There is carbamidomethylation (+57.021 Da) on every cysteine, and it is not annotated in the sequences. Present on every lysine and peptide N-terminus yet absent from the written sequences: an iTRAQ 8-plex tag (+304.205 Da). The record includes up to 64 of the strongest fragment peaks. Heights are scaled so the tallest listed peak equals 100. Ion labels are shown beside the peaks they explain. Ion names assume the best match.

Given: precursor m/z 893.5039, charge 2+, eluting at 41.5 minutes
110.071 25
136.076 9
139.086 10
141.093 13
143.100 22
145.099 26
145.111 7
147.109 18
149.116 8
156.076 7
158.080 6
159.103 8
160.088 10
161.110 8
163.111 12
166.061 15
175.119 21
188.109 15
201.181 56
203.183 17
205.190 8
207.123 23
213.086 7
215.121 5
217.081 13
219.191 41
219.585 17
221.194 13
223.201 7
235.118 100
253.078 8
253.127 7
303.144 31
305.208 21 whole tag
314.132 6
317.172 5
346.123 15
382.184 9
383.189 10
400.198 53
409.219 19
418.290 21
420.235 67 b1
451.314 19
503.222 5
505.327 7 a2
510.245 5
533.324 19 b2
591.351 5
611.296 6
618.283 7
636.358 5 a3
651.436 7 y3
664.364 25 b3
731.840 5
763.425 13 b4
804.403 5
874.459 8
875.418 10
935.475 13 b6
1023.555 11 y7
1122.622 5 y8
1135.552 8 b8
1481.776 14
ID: DLMVGDEASKL
P(correct): 99%
Mods: only the fixed ones; Monoisotopic mass: 1784.9804 Da; Matched intensity: 20%; Backbone bonds with an ion: 6 of 10; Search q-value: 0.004; Precursor neutral mass: 1784.993 Da; Cleavage: one end was not made by the enzyme; Order not fixed by the main ion series: G5-D6, E7-A8, S9-L11

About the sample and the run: The material is from Penaeus vannamei. Sample details: material: hepatopancreas; treatment: white spot syndrome virus infection; time: 12 h post infection. Digestion: trypsin. Instrument: Q Exactive HF.